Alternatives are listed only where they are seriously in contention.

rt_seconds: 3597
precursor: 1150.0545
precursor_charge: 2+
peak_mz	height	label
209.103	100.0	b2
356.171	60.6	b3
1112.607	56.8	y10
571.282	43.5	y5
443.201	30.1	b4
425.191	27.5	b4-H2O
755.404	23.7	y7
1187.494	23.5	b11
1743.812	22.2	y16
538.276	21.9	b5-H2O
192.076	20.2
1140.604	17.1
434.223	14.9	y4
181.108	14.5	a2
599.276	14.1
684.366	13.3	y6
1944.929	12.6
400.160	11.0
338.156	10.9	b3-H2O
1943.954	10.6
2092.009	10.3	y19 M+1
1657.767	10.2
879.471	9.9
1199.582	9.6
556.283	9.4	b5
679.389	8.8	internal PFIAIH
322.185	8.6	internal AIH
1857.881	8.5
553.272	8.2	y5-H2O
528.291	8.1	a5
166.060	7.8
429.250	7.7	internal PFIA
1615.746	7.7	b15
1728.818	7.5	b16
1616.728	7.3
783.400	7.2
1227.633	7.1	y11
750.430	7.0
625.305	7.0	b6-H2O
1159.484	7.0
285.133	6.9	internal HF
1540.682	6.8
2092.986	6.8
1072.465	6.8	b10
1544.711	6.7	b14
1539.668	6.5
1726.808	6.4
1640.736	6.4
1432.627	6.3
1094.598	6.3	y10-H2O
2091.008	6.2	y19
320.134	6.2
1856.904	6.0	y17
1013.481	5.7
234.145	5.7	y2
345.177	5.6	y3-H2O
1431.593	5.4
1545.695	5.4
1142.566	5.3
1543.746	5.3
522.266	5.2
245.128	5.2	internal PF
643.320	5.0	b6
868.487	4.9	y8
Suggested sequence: AHFSISNS[Formyl]AEDPFIAIHAESK
How sure: good
Modifications: formylation on S8; Molecular formula: C102H151N27O34; Calculated monoisotopic mass: 2298.0917 Da; Share of listed intensity explained: 72%; Backbone bonds with an ion: 13 of 20; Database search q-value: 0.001

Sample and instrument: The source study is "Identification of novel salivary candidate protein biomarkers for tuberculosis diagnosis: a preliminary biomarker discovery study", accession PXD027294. Sample origin: Homo sapiens. Recorded for this sample: material: saliva. Digestion was done with trypsin. For these measurements the instrument was Q Exactive and fragmentation was done by HCD.